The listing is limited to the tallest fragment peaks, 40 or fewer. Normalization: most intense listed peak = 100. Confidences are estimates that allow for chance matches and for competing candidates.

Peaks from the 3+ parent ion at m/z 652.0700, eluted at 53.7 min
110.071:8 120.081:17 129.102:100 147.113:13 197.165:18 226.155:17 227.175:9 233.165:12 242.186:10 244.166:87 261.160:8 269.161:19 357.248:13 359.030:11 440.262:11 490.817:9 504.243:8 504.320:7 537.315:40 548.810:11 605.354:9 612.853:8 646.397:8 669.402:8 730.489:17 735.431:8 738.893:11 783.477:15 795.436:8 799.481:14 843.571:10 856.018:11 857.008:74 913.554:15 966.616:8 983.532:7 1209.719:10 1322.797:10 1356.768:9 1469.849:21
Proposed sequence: KIFGGEIKTHILLFLPK
Reliability: 0.99
Also possible: none found
Elemental formula: C96H156N22O21 | Calculated monoisotopic mass: 1953.1815 Da | Bonds covered: 11 of 16 | Order taken from the database: G4-T9
Explained peaks: [(147.113, "y(1)"), (244.166, "y(2)"), (357.248, "y(3)"), (504.320, "y(4)"), (730.489, "y(6)"), (843.571, "y(7)"), (490.817, "y(8)(2+)"), (783.477, "y(14)(2+)"), (857.008, "y(15)(2+)"), (913.554, "y(16)(2+)"), (242.186, "b(2)"), (612.853, "b(11)(2+)"), (669.402, "b(12)(2+)"), (799.481, "b(14)(2+)"), (856.018, "b(15)(2+)"), (129.102, "y(1)-H2O"), (226.155, "y(2)-H2O"), (646.397, "p-NH3(3+)"), (227.175, "IL internal"), (233.165, "IF-CO internal"), (261.160, "IF internal"), (110.071, "Imm-H"), (120.081, "Imm-F")]

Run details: Origin (species): Homo sapiens. The peptide ions were fragmented by HCD.